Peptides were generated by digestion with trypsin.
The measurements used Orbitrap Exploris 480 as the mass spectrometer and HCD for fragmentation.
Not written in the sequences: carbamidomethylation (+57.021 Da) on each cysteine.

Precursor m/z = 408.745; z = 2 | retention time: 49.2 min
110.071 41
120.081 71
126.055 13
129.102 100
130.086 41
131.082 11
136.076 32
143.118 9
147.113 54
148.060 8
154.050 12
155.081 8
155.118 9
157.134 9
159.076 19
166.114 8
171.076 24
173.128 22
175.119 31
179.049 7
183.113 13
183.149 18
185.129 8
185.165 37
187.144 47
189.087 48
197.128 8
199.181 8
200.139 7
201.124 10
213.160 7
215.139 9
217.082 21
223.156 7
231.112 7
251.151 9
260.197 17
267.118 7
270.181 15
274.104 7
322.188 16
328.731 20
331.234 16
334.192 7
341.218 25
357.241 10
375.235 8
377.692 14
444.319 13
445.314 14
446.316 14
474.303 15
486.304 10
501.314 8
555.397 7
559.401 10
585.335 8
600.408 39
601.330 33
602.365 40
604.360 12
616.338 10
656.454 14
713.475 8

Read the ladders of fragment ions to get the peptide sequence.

Precursor m/z 408.745, charge 2+, neutral mass 815.475 Da.

The y series is read from the C-terminus and starts from water plus a proton (19.018):
y1 147.113: +128.095 = K
y2 260.197: +113.084 = L/I
y3 331.234: +71.037 = A
y4 444.319: +113.085 = L/I
y ion 600.408: +156.089 = maybe R, or G + V; order not shown
From: last y ion; to: whole peptide (MH+); difference: 216.07 = maybe D + T, or E + S; order not shown

We read the b series from the N-terminus, starting from a proton (1.007):
b2 217.082: +216.075 = maybe D + T, or E + S; order not shown
b3 274.104: +57.022 = G

The complement of y 444.319 lies 99.07 from b 274.104: V

These steps get as far as [216.075 Da]GVLALK, leaving the gaps open. L = Leu or Ile.

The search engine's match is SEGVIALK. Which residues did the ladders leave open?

Gap 216.075 -> SE (216.075)
Its calculated mass is 815.475 Da, and the precursor gives 815.475.

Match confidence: confident, 99%
Labelled peaks:
147.113,y_1
260.197,y_2
331.234,y_3
444.319,y_4
600.408,y_6
217.082,b_2
274.104,b_3
129.102,y_1-18
130.086,y_1-17
189.087,a_2
270.181,int(GVI)
341.218,int(GVIA)